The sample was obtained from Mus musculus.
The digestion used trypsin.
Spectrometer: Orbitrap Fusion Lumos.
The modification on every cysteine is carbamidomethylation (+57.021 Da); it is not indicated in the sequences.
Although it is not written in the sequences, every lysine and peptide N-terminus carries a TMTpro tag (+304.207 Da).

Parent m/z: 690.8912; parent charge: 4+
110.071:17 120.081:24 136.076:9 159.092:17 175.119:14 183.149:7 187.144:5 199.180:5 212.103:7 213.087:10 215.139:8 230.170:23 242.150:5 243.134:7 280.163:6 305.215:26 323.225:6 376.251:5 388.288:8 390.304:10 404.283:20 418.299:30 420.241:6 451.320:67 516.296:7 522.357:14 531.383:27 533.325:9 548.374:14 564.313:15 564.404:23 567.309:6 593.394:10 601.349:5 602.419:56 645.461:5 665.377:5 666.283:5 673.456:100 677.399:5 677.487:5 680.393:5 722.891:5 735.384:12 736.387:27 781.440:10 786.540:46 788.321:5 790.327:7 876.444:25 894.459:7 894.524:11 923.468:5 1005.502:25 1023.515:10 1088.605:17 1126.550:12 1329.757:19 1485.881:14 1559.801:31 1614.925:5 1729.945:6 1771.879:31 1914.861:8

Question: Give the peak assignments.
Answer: y(1) 451.320; y(2) 564.404; y(3) 677.487; b(1) 420.241; b(2) 567.309; b(3) 680.393; b(4) 781.440; b(5) 894.524; b(6)(2+) 516.296; b(7) 1088.605; b(8)(2+) 601.349; b(9) 1329.757; b(9)(2+) 665.377; b(10)(2+) 722.891; b(11) 1559.801; b(13) 1771.879; immonium H 110.071; immonium F 120.081; tag ion 305.215

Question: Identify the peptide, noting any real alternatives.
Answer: DFLTLHGLQDDPDLQALLK (firm, 99%)
Likely co-fragmented peptide: LLAALLEDEGGNGRPLLQAAK, 4+, precursor 690.16. Ions: y(2) 522.357; b(2) 531.383; y(3) 593.394; b(3) 602.419; b(4) 673.456; b(5) 786.540; y(12) 1485.881; y(13) 1614.925; y(14) 1729.945